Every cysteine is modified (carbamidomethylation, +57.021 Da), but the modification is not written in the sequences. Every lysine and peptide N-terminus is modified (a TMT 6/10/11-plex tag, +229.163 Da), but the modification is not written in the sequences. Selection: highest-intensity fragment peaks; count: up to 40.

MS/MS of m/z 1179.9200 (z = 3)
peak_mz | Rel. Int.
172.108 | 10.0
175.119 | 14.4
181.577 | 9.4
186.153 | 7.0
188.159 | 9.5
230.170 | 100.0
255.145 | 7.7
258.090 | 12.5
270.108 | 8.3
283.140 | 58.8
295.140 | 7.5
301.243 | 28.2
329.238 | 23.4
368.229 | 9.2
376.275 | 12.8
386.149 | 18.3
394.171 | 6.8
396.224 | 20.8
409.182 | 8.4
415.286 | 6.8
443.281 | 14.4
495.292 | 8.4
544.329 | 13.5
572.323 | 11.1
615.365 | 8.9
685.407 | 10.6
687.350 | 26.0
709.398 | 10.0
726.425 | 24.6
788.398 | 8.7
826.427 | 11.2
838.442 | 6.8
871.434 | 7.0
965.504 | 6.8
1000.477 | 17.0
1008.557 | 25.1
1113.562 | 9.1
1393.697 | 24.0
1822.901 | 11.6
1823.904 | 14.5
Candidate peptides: {"VNEDTM(ox)ELIRGPDGVCIPCQPGQPGQLVGR": 0.90}
Theoretical neutral mass: 3536.7377 Da; Mass error: +0.1 ppm; Protein: Long-chain fatty acid transport protein 4 (Slc27a4, Q91VE0)
Matched peaks: 175.119 [y1], 230.170 [cleaved tag], 270.108 [internal-GPD], 283.140 [internal-QPG], 301.243 [a1], 329.238 [b1], 386.149 [internal-PCQ], 396.224 [internal-PGQL], 415.286 [a2], 443.281 [b2], 495.292 [internal-PGQLV], 544.329 [a3], 572.323 [b3], 687.350 [b4], 709.398 [y7-17], 726.425 [y7], 788.398 [b5], 871.434 [b6-64], 1000.477 [b7-64], 1008.557 [y10], 1113.562 [b8-64], 1393.697 [y13], 1822.901 [y17], 1823.904 [y17 13C]

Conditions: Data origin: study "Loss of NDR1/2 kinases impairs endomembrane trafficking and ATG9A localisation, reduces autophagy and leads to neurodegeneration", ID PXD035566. Sample species: Mus musculus. Conditions of this sample: strain: C57BL/6J background; material: hippocampus; time: postnatal day 20; extract: total proteome (phospho-enrichment flow-through), high-pH reversed-phase fraction; tmt mix: 5 control and 5 Ndr1/2 double knockout hippocampi; fraction: high-pH fraction 4. The proteins had been digested by trypsin. Instrument used: Orbitrap Eclipse. Fragmentation used: HCD.